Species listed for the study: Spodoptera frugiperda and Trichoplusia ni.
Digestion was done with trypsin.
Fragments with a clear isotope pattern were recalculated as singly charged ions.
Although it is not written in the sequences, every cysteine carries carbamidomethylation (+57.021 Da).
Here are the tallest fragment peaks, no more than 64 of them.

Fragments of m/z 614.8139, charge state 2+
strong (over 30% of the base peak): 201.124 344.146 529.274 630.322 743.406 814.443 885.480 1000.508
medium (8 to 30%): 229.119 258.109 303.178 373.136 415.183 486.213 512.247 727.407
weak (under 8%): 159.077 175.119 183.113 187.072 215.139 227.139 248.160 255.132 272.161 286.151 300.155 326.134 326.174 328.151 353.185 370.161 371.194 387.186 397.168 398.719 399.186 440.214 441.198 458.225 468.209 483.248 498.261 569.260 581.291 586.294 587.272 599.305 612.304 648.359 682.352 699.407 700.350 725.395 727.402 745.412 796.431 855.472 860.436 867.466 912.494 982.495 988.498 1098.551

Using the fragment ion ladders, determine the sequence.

With m/z 614.8139 and charge 2+, the precursor has a neutral mass of 1227.613 Da.

Stepping through the y ions from the C-terminus, beginning from water plus a proton (19.018):
y1 175.119: +156.101 = R
y2 303.178: +128.059 = Q
y4 529.274: +226.096 = a gap (could be E + P, in either order)
y5 630.322: +101.048 = T
y6 743.406: +113.084 = L/I
y7 814.443: +71.037 = A
y8 885.480: +71.037 = A
y9 1000.508: +115.028 = D
Gap from the last y ion to MH+: 228.11 = a gap (could be D + L/I, or E + V, or M + P, in either order)

b series read N-terminus first; origin at a proton (1.007):
b2 229.119: +228.112 = a gap (could be D + L/I, or E + V, or M + P, in either order)
b3 344.146: +115.027 = D
b4 415.183: +71.037 = A
b6 599.305: +184.122 = a gap (could be A + L/I, in either order)
b7 700.350: +101.045 = T

What the steps support is (228.112 Da)DAALT(226.096 Da)QR; they leave the rest open. L is written for L/I.

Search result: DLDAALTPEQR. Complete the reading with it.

DL accounts for the 228.112 gap (calc. 228.111).
PE accounts for the 226.096 gap (calc. 226.095).
The peptide's calculated mass is 1227.610 Da.

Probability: 99%
Interpreted peaks:
internal-DA-CO	159.077
y1	175.119
internal-DA	187.072
a2	201.124
internal-LT	215.139
b2	229.119
internal-EQ	258.109
y2-NH3	286.151
internal-LDA	300.155
y2	303.178
b3-H2O	326.134
internal-TPE	328.151
b3	344.146
internal-LDAA	371.194
a4	387.186
b4-H2O	397.168
y7-H2O²⁺	398.719
b4	415.183
b5-H2O	468.209
y4-NH3	512.247
y4	529.274
b6-H2O	581.291
b6	599.305
y5	630.322
b7	700.350
y6-H2O	725.395
y6	743.406
y7-H2O	796.431
y7	814.443
y8-H2O	867.466
y8	885.480
y9-H2O	982.495
y9	1000.508